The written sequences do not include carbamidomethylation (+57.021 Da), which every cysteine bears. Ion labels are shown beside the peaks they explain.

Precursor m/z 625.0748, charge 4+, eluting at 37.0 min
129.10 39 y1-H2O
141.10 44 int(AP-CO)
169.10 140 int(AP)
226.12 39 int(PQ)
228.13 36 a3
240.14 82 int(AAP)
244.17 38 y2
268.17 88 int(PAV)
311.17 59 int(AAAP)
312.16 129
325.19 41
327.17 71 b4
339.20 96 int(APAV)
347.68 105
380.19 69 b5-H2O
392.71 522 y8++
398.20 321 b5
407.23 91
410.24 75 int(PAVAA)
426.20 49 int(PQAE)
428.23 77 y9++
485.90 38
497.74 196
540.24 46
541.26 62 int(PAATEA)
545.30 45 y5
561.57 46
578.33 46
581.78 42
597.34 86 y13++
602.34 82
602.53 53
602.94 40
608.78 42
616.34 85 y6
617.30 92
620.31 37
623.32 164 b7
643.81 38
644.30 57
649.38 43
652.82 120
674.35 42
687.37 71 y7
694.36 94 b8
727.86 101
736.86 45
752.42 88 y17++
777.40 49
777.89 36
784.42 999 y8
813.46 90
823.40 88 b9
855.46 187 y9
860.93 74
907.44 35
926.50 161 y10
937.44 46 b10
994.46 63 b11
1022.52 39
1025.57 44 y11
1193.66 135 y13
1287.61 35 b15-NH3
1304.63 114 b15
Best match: PSAAAPQAENGPAAAPAVAAPAATEAPK (99%)
Molecular formula: C108H173N31O37 | Cleavages seen: 16 of 27 | From protein: Spliceosome associated factor 3, U4/U6 recycling protein (SART3, Q15020) | Position in protein: 923-950 | Measured neutral mass: 2496.270 Da | Order taken from the database: P1-A4, P6-Q7, P12-A15, P16-A17, T24-A26, P27-K28

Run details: The sample derives from Homo sapiens. Digestion of the proteins employed trypsin. For these spectra the fragmentation method was HCD.